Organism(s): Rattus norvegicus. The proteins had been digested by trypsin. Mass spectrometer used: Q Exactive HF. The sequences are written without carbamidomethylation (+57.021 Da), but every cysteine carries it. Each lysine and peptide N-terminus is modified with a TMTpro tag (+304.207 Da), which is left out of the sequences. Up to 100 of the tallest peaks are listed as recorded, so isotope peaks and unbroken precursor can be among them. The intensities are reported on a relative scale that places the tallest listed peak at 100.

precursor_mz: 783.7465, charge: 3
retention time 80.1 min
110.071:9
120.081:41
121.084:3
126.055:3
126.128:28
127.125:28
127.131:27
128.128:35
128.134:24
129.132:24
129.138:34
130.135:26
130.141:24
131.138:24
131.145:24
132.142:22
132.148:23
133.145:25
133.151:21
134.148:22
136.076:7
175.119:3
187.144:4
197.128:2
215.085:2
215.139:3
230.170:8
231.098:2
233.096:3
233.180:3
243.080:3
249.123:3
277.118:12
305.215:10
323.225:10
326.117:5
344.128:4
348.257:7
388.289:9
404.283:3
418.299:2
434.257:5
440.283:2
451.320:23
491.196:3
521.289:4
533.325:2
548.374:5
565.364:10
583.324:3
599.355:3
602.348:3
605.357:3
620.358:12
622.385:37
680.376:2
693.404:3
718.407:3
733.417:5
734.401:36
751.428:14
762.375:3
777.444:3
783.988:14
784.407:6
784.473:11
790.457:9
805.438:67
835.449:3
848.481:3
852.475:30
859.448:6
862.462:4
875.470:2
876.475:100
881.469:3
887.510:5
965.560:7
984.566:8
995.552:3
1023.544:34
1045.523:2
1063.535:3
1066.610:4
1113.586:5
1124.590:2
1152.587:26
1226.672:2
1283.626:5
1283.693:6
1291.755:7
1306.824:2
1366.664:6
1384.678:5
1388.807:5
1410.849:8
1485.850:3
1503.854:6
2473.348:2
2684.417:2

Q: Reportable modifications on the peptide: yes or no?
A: No, nothing to report.

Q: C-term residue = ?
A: Lysine (K).

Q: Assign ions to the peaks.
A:
451.320 → y1 +K
565.364 → y2 +N
622.385 → y3 +G
751.428 → y4 +E
852.475 → y5 +T
965.560 → y6 +L
1066.610 → y7 +T
434.257 → b1 +E
521.289 → b2 +S
620.358 → b3 +V
734.401 → b4 +N
805.438 → b5 +A
876.475 → b6 +A
1023.544 → b7 +F
1152.587 → b8 +E
1283.626 → b9 +M
1384.678 → b10 +T
605.357 → y3-NH3
733.417 → y4-H2O
835.449 → y5-NH3
602.348 → b3-H2O
859.448 → b6-NH3
1366.664 → b10-H2O
777.444 → a5
848.481 → a6
995.552 → a7
1124.590 → a8
187.144 → internal TL-CO
197.128 → internal TL-H2O
215.085 → internal MT-H2O
215.139 → internal TL
231.098 → internal TE
233.096 → internal MT
249.123 → internal FE-CO
277.118 → internal FE
120.081 → imm F
305.215 → whole tag
126.128 → reporter ion
127.125 → reporter ion
127.131 → reporter ion
128.128 → reporter ion
128.134 → reporter ion
129.132 → reporter ion
129.138 → reporter ion
130.135 → reporter ion
130.141 → reporter ion
131.138 → reporter ion
131.145 → reporter ion
132.142 → reporter ion
132.148 → reporter ion
133.145 → reporter ion
133.151 → reporter ion
134.148 → reporter ion
121.084 → imm F M+1

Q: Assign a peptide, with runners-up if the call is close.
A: ESVNAAFEMTLTEGNK (prob. 0.99)

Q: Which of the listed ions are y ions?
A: y1, y2, y3, y4, y5, y6 and y7.

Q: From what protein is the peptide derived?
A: Enoyl-CoA hydratase, mitochondrial (Echs1, P14604), residues 242 to 257.

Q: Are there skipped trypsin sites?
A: None were missed.